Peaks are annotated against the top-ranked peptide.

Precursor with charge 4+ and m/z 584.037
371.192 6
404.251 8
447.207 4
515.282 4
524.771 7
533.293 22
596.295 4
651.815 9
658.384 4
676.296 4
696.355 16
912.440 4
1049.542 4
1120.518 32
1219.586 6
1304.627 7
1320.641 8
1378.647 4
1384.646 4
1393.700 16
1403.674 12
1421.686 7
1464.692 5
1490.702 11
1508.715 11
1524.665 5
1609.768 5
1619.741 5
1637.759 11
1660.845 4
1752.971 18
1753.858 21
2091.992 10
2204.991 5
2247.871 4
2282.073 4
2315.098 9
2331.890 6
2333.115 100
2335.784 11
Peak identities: 371.192 is b3; 404.251 is y3; 515.282 is y4-H2O; 533.293 is y4; 696.355 is y5; 912.440 is y7; 1120.518 is b9; 1219.586 is b10; 1320.641 is b11; 1393.700 is a12; 1403.674 is b12-H2O; 1421.686 is b12; 1490.702 is b13-H2O; 1508.715 is b13; 1609.768 is a14; 1619.741 is b14-H2O; 1637.759 is b14; 2091.992 is y17; 2333.115 is precursor
Ranking:
- IQEIIEQLDVTTSEYEKEK plus a potassium ion in place of a proton (+37.956 Da), site not determined (90%)
Protein: 60 kDa heat shock protein, mitochondrial (HSPD1, P10809) | Position in protein: 371-389 | Protein's organism: Homo sapiens | Measured neutral mass: 2332.119 Da

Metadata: Taxon: Homo sapiens. Recorded for this sample: strain: Caco-2; material: cells. The protease here was trypsin. The experiment used Q Exactive as its mass spectrometer. The software merged each recognised isotope cluster into one peak at charge 1.